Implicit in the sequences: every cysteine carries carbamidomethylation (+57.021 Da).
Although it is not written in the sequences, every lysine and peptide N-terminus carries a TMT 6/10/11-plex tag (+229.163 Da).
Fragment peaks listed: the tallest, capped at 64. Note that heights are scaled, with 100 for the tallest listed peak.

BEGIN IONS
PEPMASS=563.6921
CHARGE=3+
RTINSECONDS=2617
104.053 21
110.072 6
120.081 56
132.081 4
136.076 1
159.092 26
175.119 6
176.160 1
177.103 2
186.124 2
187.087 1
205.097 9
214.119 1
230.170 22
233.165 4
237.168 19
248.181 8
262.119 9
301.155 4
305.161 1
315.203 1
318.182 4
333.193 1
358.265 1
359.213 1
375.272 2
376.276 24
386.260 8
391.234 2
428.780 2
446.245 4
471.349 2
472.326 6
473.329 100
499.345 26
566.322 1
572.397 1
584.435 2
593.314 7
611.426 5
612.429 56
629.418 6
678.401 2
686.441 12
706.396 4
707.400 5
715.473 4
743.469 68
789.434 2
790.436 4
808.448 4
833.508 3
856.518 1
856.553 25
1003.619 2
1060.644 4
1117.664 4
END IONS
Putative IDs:
- GVLLMLFGGVPK | firm
Calculated monoisotopic mass: 1688.0465 Da
Precursor mass error: +4.7 ppm
Share of listed intensity explained: 80%
Bonds covered: 10 of 11
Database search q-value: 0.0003
Neutral mass: 1688.054 Da
Fragment ions: 104.053 = imm M, 120.081 = imm F, 177.103 = int(FG-CO), 205.097 = int(FG), 214.119 = int(GGV), 230.170 = tag ion, 237.168 = y2++, 262.119 = int(FGG), 318.182 = int(LFG), 358.265 = a2, 376.276 = y1, 386.260 = b2, 471.349 = a3, 473.329 = y2, 499.345 = b3, 572.397 = y3, 584.435 = a4, 612.429 = b4, 629.418 = y4, 686.441 = y5, 715.473 = a5, 743.469 = b5, 833.508 = y6, 856.553 = b6, 1003.619 = b7, 1060.644 = b8, 1117.664 = b9

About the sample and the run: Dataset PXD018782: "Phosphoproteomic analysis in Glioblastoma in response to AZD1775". Sampled organism(s): Homo sapiens. Digestion enzyme: trypsin. Fragmentation technique: HCD.